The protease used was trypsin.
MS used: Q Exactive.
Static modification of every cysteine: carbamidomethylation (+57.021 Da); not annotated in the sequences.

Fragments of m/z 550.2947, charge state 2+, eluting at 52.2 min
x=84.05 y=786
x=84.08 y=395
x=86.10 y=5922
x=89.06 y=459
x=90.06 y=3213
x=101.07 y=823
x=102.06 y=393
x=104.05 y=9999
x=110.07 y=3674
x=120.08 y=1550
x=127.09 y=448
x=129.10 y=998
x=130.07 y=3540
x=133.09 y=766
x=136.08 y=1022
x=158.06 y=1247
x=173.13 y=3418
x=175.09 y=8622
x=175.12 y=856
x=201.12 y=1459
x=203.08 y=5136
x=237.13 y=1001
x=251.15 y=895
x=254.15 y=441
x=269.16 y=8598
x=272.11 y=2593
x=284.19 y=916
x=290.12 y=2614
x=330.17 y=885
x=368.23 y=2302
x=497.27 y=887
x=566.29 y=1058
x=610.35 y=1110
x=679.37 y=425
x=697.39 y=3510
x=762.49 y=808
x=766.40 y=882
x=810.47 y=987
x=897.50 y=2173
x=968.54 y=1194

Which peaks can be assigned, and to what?
269.16 -> y2, 368.23 -> y3, 497.27 -> y4, 610.35 -> y5, 697.39 -> y6, 810.47 -> y7, 897.50 -> y8, 968.54 -> y9, 203.08 -> b2, 290.12 -> b3, 251.15 -> y2-H2O, 679.37 -> y6-H2O, 272.11 -> b3-H2O, 175.09 -> a2, 173.13 -> int SL-CO, 201.12 -> int SL, 237.13 -> int VH, 330.17 -> int SLE, 84.05 -> immonium E-H2O, 86.10 -> immonium L/I, 102.06 -> immonium E, 104.05 -> immonium M, 110.07 -> immonium H

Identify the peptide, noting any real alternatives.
{"MASLSLEVHL": "99%"}

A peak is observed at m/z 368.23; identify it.
The ion observed at m/z 368.23 is y3. It represents the last 3 residues (VHL), charge 1+.

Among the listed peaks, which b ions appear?
b2 and b3.

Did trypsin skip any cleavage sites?
Zero missed sites.